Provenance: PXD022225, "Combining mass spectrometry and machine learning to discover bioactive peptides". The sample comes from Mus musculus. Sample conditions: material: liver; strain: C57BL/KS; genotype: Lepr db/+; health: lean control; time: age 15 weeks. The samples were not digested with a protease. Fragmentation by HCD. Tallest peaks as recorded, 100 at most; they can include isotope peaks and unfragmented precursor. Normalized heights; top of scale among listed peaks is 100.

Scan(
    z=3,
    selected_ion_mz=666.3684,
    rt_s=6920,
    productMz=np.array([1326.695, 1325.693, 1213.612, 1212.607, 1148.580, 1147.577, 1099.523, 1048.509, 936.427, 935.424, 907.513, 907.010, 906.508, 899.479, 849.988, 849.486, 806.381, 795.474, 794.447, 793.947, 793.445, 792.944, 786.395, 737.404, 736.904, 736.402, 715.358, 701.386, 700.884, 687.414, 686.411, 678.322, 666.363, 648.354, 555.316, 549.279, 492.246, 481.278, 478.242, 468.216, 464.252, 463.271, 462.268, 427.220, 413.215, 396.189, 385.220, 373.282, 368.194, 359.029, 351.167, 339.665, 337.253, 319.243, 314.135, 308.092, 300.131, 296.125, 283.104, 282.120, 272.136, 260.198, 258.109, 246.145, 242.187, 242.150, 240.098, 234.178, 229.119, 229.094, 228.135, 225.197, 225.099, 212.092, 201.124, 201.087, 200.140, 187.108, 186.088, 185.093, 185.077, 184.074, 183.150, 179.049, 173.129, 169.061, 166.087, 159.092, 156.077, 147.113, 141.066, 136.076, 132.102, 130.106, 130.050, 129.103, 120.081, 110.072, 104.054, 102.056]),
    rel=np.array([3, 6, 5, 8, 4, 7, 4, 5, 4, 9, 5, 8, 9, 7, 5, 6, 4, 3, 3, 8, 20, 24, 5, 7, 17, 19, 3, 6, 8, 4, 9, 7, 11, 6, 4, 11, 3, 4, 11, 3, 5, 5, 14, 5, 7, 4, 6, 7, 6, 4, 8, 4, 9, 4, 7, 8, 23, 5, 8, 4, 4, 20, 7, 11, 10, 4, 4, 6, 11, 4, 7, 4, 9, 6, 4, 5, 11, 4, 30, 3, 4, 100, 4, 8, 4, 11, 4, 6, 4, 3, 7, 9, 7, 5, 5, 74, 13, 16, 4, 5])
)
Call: ANNLLAGLRGEAMPSELKL - 99%
Precursor error: +2.9 ppm; Matched intensity: 40%; Cleavages seen: 9 of 18; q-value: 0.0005
Peak identities:
* 132.102 = y(1)
* 260.198 = y(2)
* 373.282 = y(3)
* 686.411 = y(6)
* 700.884 = y(13)^2
* 736.402 = y(14)^2
* 792.944 = y(15)^2
* 849.486 = y(16)^2
* 906.508 = y(17)^2
* 186.088 = b(2)
* 300.131 = b(3)
* 413.215 = b(4)
* 242.187 = y(2)-H2O
* 169.061 = b(2)-NH3
* 282.120 = b(3)-H2O
* 283.104 = b(3)-NH3
* 396.189 = b(4)-NH3
* 272.136 = a(3)
* 385.220 = a(4)
* 666.363 = parent^3
* 240.098 = GEA-H2O internal
* 242.150 = LAG internal
* 258.109 = GEA internal
* 296.125 = PSE-H2O internal
* 314.135 = PSE internal
* 427.220 = PSEL internal
* 555.316 = PSELK internal
* 102.056 = imm. E
* 104.054 = imm. M
* 687.414 = y(6) 13C
* 701.386 = y(13)^2 13C
* 736.904 = y(14)^2 13C
* 737.404 = y(14)^2 13C2
* 793.445 = y(15)^2 13C
* 793.947 = y(15)^2 13C2
* 794.447 = y(15)^2 13C3
* 849.988 = y(16)^2 13C
* 907.010 = y(17)^2 13C
* 907.513 = y(17)^2 13C2
Probably co-isolated: HSGPVAEQEIVKFSLQNL, 3+, precursor 666.02. Ions: b(2) 225.099, y(2) 246.145, b(5) 478.242, b(6) 549.279, b(7) 678.322, b(8) 806.381, b(9) 935.424, b(10) 1048.509, b(11) 1147.577